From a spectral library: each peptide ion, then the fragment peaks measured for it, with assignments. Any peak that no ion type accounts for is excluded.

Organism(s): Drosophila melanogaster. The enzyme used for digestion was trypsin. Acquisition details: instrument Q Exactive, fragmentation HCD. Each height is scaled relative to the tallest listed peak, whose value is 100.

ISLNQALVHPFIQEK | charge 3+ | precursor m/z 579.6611
'101.071' '22' <imm. Q>;
'102.055' '16' <imm. E>;
'110.072' '80' <imm. H>;
'120.081' '99' <imm. F>;
'129.102' '61' <y1-H2O+>;
'130.086' '23' <y1-NH3+>;
'147.113' '33' <y1+>;
'157.133' '25' <internal AL-CO>;
'173.128' '80' <a2+>;
'183.113' '15' <b2-H2O+>;
'185.128' '15' <internal AL>;
'185.165' '28' <internal LV-CO>;
'200.140' '11' <internal LN-CO>;
'201.123' '100' <b2+>;
'213.160' '19' <internal LV>;
'228.134' '19' <internal LN>;
'233.164' '27' <internal FI-CO>;
'243.109' '22' <internal NQ>;
'245.129' '8' <internal PF>;
'258.144' '15' <y2-H2O+>;
'261.159' '17' <internal FI>;
'276.154' '8' <y2+>;
'314.145' '22' <internal NQA>;
'387.185' '10' <y3-NH3+>;
'427.230' '10' <internal LNQA>;
'517.301' '10' <y4+>;
'591.336' '8' <y10++>;
'664.363' '13' <y5+>;
'712.390' '9' <y12++>;
'761.418' '57' <y6+>;
'880.470' '14' <y7-H2O+>;
'898.478' '20' <y7+>;
'997.546' '14' <y8+>;
'1110.628' '10' <y9+>;
'1181.661' '10' <y10+>
Estimated confidence: 99%

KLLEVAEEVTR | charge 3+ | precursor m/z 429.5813
'102.055' '58' <imm. E>;
'158.092' '17' <y1-NH3+>;
'175.119' '100' <y1+>;
'259.140' '22' <y2-NH3+>;
'276.166' '45' <y2+>;
'375.230' '78' <y3+>;
'484.312' '28' <b4+>;
'486.265' '18' <y4-H2O+>;
'504.277' '72' <y4+>;
'583.380' '37' <b5+>;
'615.307' '24' <y5-H2O+>;
'633.319' '65' <y5+>;
'654.416' '12' <b6+>;
'704.357' '21' <y6+>
Estimated confidence: 99%

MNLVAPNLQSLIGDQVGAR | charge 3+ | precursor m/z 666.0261
'101.072' '38' <imm. Q>;
'104.053' '25' <imm. M>;
'175.119' '38' <y1+>;
'246.091' '51' <b2+>;
'303.176' '14' <y3+>;
'359.174' '39' <b3+>;
'529.281' '17' <b5+>;
'530.304' '41' <y5+>;
'645.332' '19' <y6+>;
'702.352' '100' <y7+>;
'815.436' '64' <y8+>;
'1015.553' '35' <y10+>
Estimated confidence: 99%

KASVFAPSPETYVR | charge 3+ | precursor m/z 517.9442
'102.055' '13' <imm. E>;
'120.081' '83' <imm. F>;
'136.075' '78' <imm. Y>;
'157.097' '31' <internal PS-CO>;
'167.081' '14' <internal PS-H2O>;
'175.119' '54' <y1+>;
'185.092' '24' <internal PS>;
'187.107' '20' <internal SV>;
'199.107' '22' <internal PE-CO>;
'200.138' '9' <b2+>;
'227.101' '23' <internal PE>;
'240.134' '11' <internal ASV-H2O>;
'257.160' '12' <y2-NH3+>;
'258.144' '8' <internal ASV>;
'274.186' '9' <y2+>;
'334.176' '8' <y5++>;
'373.694' '10' <y6-H2O++>;
'382.699' '58' <y6++>;
'386.240' '14' <b4+>;
'405.214' '9' <internal ASVF>;
'437.249' '16' <y3+>;
'533.309' '23' <b5+>;
'538.297' '78' <y4+>;
'576.351' '13' <a6+>;
'586.336' '12' <b6-H2O+>;
'604.343' '75' <b6+>;
'667.340' '50' <y5+>;
'764.392' '100' <y6+>;
'788.422' '10' <b8+>;
'851.422' '27' <y7+>;
'930.465' '13' <y8-H2O+>;
'948.477' '19' <y8+>
Estimated confidence: 99%